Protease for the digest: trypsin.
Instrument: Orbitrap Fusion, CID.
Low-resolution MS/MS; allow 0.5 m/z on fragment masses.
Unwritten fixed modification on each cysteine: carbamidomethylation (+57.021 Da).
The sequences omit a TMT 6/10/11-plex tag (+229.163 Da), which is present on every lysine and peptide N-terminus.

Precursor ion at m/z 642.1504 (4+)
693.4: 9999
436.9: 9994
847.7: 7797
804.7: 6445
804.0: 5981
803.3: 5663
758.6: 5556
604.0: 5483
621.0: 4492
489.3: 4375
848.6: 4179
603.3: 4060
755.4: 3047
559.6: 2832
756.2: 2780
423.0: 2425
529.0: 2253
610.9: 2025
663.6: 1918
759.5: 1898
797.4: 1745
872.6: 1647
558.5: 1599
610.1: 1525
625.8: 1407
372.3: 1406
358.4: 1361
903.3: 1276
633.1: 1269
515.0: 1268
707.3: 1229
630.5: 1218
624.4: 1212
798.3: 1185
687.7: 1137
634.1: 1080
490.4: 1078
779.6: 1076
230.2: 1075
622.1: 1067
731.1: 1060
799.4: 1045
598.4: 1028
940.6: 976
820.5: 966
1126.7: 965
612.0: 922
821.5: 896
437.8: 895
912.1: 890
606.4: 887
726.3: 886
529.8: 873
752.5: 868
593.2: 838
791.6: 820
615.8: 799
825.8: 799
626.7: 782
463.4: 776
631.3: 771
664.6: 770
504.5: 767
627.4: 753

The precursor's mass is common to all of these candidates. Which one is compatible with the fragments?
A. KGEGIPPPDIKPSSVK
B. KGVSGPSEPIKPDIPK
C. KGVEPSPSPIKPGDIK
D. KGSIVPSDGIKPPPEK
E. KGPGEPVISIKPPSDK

The peptide is KGVEPSPSPIKPGDIK (C). b and y ions matched: 2 for A, 6 for B, 19 for C, 7 for D and 8 for E.

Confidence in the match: near certain
Peak labels:
358.4: y1-18
372.3: b3(2+)
436.9: b4(2+)
489.3: y2
490.4: y2 isotope
529.0: b6(2+)
558.5: y6(2+)
603.3: b11(3+)
621.0: b8(2+)
627.4: b2-17
663.6: y8(2+)
693.4: b14(3+)
707.3: y9(2+)
731.1: b15(3+)
755.4: y10(2+)
758.6: y5
759.5: y5 isotope
847.7: y12(2+)
872.6: b4
912.1: y13(2+)